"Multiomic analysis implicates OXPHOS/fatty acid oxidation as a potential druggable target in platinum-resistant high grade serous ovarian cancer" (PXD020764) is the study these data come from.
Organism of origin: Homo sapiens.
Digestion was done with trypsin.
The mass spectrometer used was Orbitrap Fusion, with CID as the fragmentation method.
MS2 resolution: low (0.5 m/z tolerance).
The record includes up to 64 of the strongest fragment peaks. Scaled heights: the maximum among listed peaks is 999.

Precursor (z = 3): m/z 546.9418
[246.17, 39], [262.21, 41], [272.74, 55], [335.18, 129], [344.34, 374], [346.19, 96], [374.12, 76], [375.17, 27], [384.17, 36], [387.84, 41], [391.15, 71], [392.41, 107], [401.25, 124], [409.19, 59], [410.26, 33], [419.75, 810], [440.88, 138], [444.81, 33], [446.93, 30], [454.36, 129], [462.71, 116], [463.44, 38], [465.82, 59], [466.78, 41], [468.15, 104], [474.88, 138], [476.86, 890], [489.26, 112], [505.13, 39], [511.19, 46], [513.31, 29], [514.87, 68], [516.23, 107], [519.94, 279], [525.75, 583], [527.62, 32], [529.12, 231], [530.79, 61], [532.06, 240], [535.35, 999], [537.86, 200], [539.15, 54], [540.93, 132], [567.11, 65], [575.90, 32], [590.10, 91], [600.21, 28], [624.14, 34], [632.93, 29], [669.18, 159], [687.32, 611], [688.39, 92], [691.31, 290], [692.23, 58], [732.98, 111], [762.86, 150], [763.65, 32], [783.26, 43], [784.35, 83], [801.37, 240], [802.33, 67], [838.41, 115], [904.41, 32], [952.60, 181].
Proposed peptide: [TMT6plex]-SGK[Acetyl]FM[Oxidation]NPTDQAR - very strong
Mods: a TMT 6/10/11-plex tag on the N-terminus, acetylation on K3 and oxidation on M5
Molecular formula: C66[13C]4H112N19[15N]O23S
Calculated monoisotopic mass: 1637.8034 Da
Matched intensity: 58%
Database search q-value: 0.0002
From protein: WW domain-binding protein 11 (WBP11, Q9Y2W2)
Taxon: Homo sapiens
Precursor neutral mass: 1637.804 Da
Order not fixed by the main ion series: S1-K3, D9-Q10
Explained peaks: 246.17 y2+, 272.74 b3++, 335.18 y6-H2O++, 344.34 y6++, 346.19 a2+ or b4++, 392.41 y7-H2O++, 401.25 y7++, 419.75 b5++, 474.88 y8++, 476.86 b6++, 489.26 y4+, 516.23 b7-H2O++ or a3+, 525.75 b7++, 540.93 precursor-H2O+++, 575.90 b8++, 687.32 y6+, 688.39 y6+ iso1, 691.31 b4+, 692.23 b4+ iso1, 732.98 b11++, 784.35 y7-NH3+, 801.37 y7+, 802.33 y7+ iso1, 838.41 b5+, 952.60 b6+